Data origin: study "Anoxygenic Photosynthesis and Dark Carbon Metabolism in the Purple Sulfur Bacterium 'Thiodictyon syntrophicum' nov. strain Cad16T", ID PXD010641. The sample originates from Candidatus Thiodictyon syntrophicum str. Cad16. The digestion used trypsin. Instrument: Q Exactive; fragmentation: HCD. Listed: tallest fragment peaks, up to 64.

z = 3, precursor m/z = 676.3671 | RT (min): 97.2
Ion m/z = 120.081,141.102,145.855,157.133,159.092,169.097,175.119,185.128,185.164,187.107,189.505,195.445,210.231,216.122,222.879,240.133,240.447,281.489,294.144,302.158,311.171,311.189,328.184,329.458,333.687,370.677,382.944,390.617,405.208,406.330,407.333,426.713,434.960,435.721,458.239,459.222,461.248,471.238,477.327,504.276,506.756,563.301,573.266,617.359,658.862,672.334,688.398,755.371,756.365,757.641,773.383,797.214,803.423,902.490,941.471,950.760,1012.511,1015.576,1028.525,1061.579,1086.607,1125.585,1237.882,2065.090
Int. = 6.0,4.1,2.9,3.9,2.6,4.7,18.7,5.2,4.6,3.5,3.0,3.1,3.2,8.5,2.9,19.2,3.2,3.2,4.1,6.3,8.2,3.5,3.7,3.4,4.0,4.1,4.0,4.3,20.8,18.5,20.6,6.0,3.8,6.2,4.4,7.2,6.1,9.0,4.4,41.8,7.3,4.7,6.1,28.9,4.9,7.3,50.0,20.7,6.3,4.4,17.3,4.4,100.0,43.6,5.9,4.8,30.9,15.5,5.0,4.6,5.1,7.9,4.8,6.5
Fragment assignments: 175.119 = y1 +R | 405.208 = y3 +TE | 504.276 = y4 +V | 617.359 = y5 +I | 688.398 = y6 +A | 803.423 = y7 +D | 902.490 = y8 +V | 1015.576 = y9 +L | 1086.607 = y10 +A | 311.171 = b3 +NPV | 458.239 = b4 +F | 573.266 = b5 +D | 672.334 = b6 +V | 773.383 = b7 +T | 941.471 = b9 +PA | 1012.511 = b10 +A | 1125.585 = b11 +L | 294.144 = b3-NH3 | 755.371 = b7-H2O | 141.102 = int PA-CO | 157.133 = int AL-CO | 169.097 = int PA | 185.128 = int AL | 240.133 = int PAA | 328.184 = int LVD | 459.222 = int PVFD | 120.081 = imm(F)
Suggested sequence: NPVFDVTPAALVDAIVTER
Posterior probability: 0.99
Matched intensity: 71%; Backbone bonds with an ion: 14 of 18; Protein match: Methylthioribose-1-phosphate isomerase (mtnA, A0A2K8U951); Measured neutral mass: 2026.079 Da